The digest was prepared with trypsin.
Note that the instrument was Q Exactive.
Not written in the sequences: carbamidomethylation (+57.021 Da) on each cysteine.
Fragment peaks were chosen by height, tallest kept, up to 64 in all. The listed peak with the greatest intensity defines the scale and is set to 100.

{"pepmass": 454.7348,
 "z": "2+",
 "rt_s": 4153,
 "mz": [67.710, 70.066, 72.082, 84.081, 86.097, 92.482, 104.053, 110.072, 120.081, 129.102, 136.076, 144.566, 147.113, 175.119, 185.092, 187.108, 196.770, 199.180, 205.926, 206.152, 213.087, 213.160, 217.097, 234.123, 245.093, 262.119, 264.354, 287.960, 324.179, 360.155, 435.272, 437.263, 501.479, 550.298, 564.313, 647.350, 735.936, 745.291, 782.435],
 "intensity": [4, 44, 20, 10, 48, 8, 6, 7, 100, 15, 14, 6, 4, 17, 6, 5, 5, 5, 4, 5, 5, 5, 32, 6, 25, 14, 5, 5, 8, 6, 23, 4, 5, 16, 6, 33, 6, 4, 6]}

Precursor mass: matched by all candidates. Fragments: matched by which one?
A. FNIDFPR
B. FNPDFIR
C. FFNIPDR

Option B. Looking at matched b and y ions, we get 4 for A, 6 for B and 1 for C.

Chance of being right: 95%
Identified fragments: immonium P at 70.066; immonium L/I at 86.097; immonium F at 120.081; y1 at 175.119; int PD-CO at 185.092; int PD at 213.087; a2 at 234.123; b2-NH3 at 245.093; b2 at 262.119; y5++ at 324.179; int PDF at 360.155; y3 at 435.272; y4 at 550.298; y5 at 647.350